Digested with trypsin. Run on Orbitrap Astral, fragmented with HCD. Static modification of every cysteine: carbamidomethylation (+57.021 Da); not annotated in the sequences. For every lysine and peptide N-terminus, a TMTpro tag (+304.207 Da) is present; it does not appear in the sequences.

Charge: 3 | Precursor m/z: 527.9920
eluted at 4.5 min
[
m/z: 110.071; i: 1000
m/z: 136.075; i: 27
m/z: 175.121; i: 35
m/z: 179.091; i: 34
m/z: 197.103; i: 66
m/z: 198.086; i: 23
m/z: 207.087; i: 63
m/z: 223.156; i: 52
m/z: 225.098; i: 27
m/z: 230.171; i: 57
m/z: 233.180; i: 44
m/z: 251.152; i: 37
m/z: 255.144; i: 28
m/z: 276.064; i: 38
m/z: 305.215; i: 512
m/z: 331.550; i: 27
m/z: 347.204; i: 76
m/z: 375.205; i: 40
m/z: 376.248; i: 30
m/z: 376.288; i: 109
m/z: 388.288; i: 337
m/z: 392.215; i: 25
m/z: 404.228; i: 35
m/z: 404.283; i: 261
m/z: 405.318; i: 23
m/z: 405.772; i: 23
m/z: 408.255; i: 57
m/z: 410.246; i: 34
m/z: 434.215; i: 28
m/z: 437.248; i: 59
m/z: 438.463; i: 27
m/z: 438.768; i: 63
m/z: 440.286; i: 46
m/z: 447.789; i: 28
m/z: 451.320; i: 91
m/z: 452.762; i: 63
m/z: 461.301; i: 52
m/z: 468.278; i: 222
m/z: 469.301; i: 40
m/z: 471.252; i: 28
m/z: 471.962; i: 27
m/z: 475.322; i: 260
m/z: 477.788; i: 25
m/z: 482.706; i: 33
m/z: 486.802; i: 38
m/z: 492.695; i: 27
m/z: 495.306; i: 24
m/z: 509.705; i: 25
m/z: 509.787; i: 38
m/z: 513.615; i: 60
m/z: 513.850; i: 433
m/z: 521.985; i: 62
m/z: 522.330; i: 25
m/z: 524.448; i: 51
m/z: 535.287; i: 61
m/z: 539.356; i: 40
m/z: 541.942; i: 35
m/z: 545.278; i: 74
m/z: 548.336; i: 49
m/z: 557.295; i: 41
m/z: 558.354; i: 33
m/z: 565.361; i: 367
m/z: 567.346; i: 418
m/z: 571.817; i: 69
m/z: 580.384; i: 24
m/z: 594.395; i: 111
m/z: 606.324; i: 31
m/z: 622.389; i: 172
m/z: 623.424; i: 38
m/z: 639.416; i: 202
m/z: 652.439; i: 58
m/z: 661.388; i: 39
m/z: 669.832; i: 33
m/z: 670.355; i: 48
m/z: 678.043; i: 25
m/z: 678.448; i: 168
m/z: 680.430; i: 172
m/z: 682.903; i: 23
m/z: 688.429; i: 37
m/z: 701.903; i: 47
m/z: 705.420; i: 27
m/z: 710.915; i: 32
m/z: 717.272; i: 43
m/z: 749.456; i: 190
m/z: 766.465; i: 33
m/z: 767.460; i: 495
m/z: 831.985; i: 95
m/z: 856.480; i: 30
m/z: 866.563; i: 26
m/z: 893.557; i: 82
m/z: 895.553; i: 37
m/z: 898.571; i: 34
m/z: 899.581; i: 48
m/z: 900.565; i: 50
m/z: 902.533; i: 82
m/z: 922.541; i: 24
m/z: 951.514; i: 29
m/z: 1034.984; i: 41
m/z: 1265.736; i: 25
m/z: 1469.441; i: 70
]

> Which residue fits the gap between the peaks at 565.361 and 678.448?
Observed 113.087, residue mass 113.084, matched to leucine or isoleucine (L/I).

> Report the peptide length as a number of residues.
Number of residues: 8.

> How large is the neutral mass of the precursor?
From (m/z − 1.00728) × 3 we get 1580.954 Da.

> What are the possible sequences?
1) YVISHLNK (prob. 0.99)

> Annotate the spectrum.
110.071 is imm H | 136.075 is imm Y | 197.103 is int(SH-CO) | 207.087 is int(SH-H2O) | 223.156 is int(HL-CO) | 225.098 is int(SH) | 251.152 is int(HL) | 305.215 is intact tag | 408.255 is y4++ | 437.248 is int(VISH) | 440.286 is a1 | 451.320 is y1 | 452.762 is b5++ | 468.278 is b1 | 521.985 is precursor-H2O+++ | 539.356 is a2 | 548.336 is y2-NH3 | 565.361 is y2 | 567.346 is b2 | 652.439 is a3 | 678.448 is y3 | 680.430 is b3 | 749.456 is b4-H2O | 767.460 is b4 | 902.533 is y5

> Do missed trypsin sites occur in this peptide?
No site was missed.

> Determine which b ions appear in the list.
b1, b2, b3, b4 and b5.

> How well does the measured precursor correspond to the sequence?
From the calculated m/z, 527.9918, an error of +0.4 ppm follows.